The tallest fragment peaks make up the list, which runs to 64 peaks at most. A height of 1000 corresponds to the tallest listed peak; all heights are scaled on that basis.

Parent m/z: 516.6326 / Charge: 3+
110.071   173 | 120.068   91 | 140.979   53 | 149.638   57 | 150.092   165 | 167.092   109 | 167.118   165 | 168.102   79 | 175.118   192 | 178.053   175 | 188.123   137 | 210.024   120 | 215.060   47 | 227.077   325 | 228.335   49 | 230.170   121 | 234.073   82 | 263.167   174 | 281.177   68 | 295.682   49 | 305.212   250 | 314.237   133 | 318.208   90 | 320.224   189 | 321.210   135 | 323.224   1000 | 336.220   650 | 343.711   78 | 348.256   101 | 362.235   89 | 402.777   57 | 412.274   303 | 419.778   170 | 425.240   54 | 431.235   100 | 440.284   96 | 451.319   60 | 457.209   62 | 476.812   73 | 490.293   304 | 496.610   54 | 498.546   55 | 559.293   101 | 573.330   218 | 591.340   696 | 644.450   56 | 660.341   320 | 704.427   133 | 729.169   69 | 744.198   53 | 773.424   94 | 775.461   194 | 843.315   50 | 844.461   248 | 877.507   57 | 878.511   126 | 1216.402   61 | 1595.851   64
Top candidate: (+304.21)-GQTLALTQQQR, 99%
Mods: a TMTpro tag on the N-terminus | Elemental formula: C59[13C]7H115N19[15N]2O21 | Calculated monoisotopic mass: 1546.8752 Da | Matched intensity: 32% | Bond coverage: 9 of 10 | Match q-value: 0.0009 | Protein's organism: Rattus norvegicus | Neutral mass: 1546.876 Da
Peak identities: 175.118 y1 | 305.212 whole tag | 362.235 b1 | 431.235 y3 | 490.293 b2 | 559.293 y4 | 573.330 b3-H2O | 591.340 b3 | 660.341 y5 | 704.427 b4 | 773.424 y6 | 775.461 b5 | 844.461 y7

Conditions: Taxon: Rattus norvegicus. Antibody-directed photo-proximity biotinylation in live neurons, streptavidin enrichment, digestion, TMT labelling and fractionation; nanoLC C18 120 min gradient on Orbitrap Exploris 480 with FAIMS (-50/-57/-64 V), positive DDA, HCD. Experimental condition: material: primary neurons. Digestion enzyme: trypsin. Instrument for these spectra: Orbitrap Exploris 480. Note that fragments of known charge are reported as if singly charged.